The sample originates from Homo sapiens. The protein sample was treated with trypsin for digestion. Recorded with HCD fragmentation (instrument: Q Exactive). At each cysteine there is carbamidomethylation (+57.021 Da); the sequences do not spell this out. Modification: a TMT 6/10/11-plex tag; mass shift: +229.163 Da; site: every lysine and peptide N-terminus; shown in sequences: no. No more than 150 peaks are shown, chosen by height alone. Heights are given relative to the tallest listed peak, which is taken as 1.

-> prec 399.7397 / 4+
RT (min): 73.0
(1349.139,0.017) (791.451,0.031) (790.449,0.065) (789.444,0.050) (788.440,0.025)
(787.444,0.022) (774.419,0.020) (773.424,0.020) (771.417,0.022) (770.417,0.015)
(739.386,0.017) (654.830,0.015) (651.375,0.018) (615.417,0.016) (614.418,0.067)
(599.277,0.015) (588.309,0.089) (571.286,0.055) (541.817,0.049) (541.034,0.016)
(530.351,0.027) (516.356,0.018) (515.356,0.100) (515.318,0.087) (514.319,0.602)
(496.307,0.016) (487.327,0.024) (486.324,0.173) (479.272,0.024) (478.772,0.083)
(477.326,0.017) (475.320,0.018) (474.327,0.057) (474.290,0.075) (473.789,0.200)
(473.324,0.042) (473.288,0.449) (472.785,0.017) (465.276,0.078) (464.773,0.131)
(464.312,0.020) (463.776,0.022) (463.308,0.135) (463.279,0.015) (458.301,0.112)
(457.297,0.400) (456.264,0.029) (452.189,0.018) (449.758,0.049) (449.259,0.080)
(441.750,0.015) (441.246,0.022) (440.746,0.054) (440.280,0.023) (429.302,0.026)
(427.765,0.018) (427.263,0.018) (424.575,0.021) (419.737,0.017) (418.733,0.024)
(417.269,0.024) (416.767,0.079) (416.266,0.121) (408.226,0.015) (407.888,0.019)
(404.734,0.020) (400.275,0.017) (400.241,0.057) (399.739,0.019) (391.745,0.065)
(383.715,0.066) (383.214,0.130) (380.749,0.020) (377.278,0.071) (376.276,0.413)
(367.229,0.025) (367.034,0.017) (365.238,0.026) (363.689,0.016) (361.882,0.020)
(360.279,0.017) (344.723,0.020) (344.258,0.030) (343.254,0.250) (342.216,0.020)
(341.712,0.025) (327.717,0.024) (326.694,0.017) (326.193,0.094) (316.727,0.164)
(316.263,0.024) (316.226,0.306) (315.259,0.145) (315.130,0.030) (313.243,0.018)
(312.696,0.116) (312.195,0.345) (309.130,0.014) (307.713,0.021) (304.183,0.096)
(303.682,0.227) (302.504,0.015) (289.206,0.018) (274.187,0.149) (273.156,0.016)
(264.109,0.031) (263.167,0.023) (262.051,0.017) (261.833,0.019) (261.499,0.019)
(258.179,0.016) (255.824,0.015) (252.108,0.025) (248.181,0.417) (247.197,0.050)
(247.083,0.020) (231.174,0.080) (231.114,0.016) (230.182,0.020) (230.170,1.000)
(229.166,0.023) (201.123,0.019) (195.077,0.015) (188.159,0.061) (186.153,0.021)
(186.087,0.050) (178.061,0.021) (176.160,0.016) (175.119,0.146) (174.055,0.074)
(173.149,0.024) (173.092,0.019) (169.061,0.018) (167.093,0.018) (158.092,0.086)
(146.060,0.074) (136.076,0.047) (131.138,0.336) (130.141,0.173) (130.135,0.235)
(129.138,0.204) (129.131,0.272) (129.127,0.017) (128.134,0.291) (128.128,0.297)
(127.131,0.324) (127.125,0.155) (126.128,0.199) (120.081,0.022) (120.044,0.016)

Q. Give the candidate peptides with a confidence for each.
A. INGHNAEVRK, probability 99%

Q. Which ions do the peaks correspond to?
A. tag ion at 230.170; b3 at 514.319; y6²⁺ at 473.288; y1 at 376.276; b2 at 457.297; reporter ion at 131.138; reporter ion at 127.131; y3²⁺ at 316.226; reporter ion at 128.128; reporter ion at 128.134; reporter ion at 129.131; b1 at 343.254; reporter ion at 130.135; reporter ion at 129.138; y6²⁺ 13C at 473.789; reporter ion at 126.128; a3 at 486.324; reporter ion at 130.141; y3²⁺ 13C at 316.727; reporter ion at 127.125; a1 at 315.259; y6-NH3²⁺ at 464.773; b5²⁺ at 383.214; y5²⁺ at 416.266; b2 13C at 458.301; b4²⁺ at 326.193; b3 13C at 515.318; internal NA-CO at 158.092; tag ion 13C at 231.174; y5²⁺ 13C at 416.767; y6-NH3²⁺ 13C at 465.276; y6²⁺ 13C2 at 474.290; y1 13C at 377.278; y3-NH3 at 614.418; b5²⁺ 13C at 383.715; internal NA at 186.087; y7²⁺ at 541.817; b1 13C at 344.258; internal NAE at 315.130; a2 at 429.302; internal HN at 252.108; y5²⁺ 13C2 at 417.269; a1 13C at 316.263; a3 13C at 487.327; b6²⁺ at 418.733; y3-NH3²⁺ at 307.713; y4²⁺ at 380.749; precursor⁴⁺ at 399.739; b4 at 651.375; internal HNAE at 452.189; b4²⁺ 13C at 326.694; reporter ion at 129.127; y2-NH3²⁺ at 258.179; b3-H2O at 496.307; y3-NH3 13C at 615.417; internal NGH at 309.130

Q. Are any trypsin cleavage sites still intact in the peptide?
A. 1, after R9.